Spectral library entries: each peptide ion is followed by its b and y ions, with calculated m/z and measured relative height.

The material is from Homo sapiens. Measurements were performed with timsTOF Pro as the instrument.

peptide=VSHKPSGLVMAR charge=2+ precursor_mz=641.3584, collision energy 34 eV
324.167 16 b3
452.262 26 b4
549.314 17 b5
646.370 23 y6
733.403 21 y7
830.455 100 y8
958.550 36 y9
1036.561 23 b10

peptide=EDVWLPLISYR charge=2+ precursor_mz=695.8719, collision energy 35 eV
344.145 73 b3
425.214 100 y3
530.225 50 b4
651.382 78 y5
748.435 61 y6
861.519 100 y7
1047.599 43 y8
1146.667 19 y9

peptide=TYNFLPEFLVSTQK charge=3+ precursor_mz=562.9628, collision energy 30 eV
379.161 71 b3
463.251 41 y4
526.230 74 b4
562.320 100 y5
639.314 47 b5
675.404 54 y6
822.472 41 y7
865.409 56 b7
951.515 50 y8
1012.477 51 b8
1048.567 56 y9

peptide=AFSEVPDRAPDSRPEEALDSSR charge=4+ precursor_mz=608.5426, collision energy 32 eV
349.183 72 y3
502.238 78 y9^2
623.805 100 y11^2
648.331 39 y6
777.374 73 y7
1003.469 57 y9

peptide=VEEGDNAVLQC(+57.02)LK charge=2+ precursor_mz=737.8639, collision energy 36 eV
358.161 47 b3
420.228 28 y3
530.209 33 b5
548.286 86 y4
661.370 100 y5
715.289 27 b7
760.439 26 y6
814.358 20 b8
831.476 22 y7
1060.546 29 y9
1117.567 23 y10
1215.531 56 b11
1246.610 22 y11